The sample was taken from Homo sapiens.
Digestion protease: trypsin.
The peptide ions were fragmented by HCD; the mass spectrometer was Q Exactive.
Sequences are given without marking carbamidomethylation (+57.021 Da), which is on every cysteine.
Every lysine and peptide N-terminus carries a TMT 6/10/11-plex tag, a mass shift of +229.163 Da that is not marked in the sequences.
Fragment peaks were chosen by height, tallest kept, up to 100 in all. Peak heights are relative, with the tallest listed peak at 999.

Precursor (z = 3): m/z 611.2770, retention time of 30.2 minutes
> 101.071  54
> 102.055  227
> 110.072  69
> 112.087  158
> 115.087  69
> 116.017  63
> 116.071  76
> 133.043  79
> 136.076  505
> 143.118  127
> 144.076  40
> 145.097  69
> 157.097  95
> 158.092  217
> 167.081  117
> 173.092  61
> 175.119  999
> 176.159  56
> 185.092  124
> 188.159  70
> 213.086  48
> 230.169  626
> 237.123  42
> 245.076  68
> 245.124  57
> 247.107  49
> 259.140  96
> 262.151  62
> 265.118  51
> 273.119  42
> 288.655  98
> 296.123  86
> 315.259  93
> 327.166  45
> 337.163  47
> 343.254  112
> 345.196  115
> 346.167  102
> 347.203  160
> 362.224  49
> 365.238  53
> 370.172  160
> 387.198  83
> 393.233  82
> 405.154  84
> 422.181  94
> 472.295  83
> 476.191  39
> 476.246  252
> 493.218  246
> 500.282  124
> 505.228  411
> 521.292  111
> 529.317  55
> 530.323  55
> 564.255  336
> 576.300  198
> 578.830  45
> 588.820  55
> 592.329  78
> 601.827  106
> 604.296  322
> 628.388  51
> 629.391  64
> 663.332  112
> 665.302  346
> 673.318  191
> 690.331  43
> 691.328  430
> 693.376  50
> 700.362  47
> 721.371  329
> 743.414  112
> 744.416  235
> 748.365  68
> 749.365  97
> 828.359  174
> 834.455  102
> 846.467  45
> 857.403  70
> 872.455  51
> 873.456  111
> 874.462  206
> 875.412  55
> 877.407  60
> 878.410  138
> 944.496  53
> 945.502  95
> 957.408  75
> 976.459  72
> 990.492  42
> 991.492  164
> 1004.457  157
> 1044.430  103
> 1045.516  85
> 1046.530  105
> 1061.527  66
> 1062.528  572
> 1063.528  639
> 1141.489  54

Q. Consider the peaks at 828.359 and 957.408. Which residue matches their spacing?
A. Here the gap is 129.049, a match for glutamate (E) with its residue mass of 129.043.

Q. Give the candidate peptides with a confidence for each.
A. DCVSPSEYTAACSR
ID confidence: 0.99
Alternative assignments: -

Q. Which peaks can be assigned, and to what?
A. 102.055 imm. E, 112.087 imm. R-NH3, 133.043 imm. C(cam), 136.076 imm. Y, 158.092 y1-NH3, 175.119 y1, 230.169 cleaved tag, 245.124 y2-NH3, 262.151 y2, 345.196 b1, 405.154 y3-NH3, 422.181 y3, 476.191 y4-NH3, 493.218 y4, 505.228 b2, 564.255 y5, 576.300 a3, 604.296 b3, 663.332 a4, 665.302 y6, 673.318 b4-H2O, 691.328 b4, 828.359 y7, 857.403 b6-H2O, 875.412 b6, 957.408 y8, 976.459 a7, 1004.457 b7, 1141.489 y10
Probably co-isolated: LEGVDEATR [z=2] - 347.203 y3, 472.295 b2, 476.246 y4, 529.317 b3, 628.388 b4, 743.414 b5, 872.455 b6